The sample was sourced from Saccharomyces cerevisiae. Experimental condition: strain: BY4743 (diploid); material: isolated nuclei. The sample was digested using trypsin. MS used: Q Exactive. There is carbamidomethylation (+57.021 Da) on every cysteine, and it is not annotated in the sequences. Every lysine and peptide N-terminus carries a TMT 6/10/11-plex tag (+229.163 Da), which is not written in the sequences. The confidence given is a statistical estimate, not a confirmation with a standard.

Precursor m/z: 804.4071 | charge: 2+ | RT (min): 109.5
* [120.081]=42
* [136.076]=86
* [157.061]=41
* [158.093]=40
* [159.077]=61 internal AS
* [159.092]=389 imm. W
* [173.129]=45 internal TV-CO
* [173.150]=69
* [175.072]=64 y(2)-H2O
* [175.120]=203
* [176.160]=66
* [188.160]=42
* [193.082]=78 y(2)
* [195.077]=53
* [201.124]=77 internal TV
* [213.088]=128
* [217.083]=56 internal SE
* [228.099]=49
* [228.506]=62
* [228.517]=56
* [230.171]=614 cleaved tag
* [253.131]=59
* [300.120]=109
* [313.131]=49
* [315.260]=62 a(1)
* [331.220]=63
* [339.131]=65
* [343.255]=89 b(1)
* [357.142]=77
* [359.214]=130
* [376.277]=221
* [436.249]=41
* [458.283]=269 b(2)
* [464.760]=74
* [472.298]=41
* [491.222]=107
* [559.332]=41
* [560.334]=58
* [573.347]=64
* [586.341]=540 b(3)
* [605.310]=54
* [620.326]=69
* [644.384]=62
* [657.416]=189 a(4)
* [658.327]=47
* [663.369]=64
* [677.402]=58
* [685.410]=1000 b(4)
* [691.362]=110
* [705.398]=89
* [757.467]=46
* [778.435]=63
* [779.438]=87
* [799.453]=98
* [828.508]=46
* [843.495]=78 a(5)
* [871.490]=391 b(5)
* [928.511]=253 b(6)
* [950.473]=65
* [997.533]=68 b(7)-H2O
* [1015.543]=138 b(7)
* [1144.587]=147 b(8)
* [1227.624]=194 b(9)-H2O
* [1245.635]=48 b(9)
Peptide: LDQVWGSETVASS
Probability correct: 0.99
Modifications: only the fixed ones
Formula: C67[13C]4H111N16[15N]O25
Precursor mass error: -2.8 ppm
Explained intensity: 61%
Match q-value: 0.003
Measured neutral mass: 1606.800 Da
Cleavage: one end was not made by the enzyme
Residues whose order the peaks leave open: V10-A11